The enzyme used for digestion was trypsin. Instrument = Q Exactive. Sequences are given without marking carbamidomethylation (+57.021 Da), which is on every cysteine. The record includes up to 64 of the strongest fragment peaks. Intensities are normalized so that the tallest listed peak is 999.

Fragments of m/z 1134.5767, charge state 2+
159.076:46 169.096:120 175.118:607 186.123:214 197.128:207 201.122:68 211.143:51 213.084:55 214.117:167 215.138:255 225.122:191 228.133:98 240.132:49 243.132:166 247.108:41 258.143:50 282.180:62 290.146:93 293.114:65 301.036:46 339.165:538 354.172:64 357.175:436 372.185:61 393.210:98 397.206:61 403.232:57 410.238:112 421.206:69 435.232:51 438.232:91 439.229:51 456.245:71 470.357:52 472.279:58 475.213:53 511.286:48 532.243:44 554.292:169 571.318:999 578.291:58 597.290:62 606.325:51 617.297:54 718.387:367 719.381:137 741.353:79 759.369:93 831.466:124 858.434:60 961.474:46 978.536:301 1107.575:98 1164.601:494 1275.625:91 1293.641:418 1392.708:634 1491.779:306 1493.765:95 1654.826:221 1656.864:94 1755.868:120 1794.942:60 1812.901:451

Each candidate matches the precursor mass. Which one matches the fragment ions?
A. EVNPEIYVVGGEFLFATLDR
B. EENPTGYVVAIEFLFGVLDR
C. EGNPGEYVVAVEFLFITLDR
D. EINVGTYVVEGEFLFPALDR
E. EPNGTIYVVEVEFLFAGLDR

D: EINVGTYVVEGEFLFPALDR. The b and y ion matches total 3 for A, 3 for B, 3 for C, 18 for D and 4 for E.

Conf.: 99%
Fragment annotation:
571.318: y5+
1392.708: y12+
175.118: y1+
339.165: b3-H2O+
1164.601: y10+
1812.901: y16+
357.175: b3+
1293.641: y11+
718.387: y6+
1491.779: y13+
978.536: y8+
215.138: a2+
1654.826: y14+
186.123: internal NV-CO
225.122: b2-H2O+
554.292: y5-NH3+
214.117: internal NV
243.132: b2+
831.466: y7+
169.096: internal PA
1755.868: y15+
1107.575: y9+
228.133: internal IN
290.146: y2+
759.369: b7-H2O+
1275.625: y11-H2O+
438.232: b4-H2O+
456.245: b4+
421.206: internal VGTY
282.180: internal PAL
597.290: b6-NH3+
372.185: internal NVGT
397.206: internal PALD
858.434: b8-H2O+
403.232: y3+
258.143: internal VGT
240.132: internal VGT-H2O
159.076: internal GT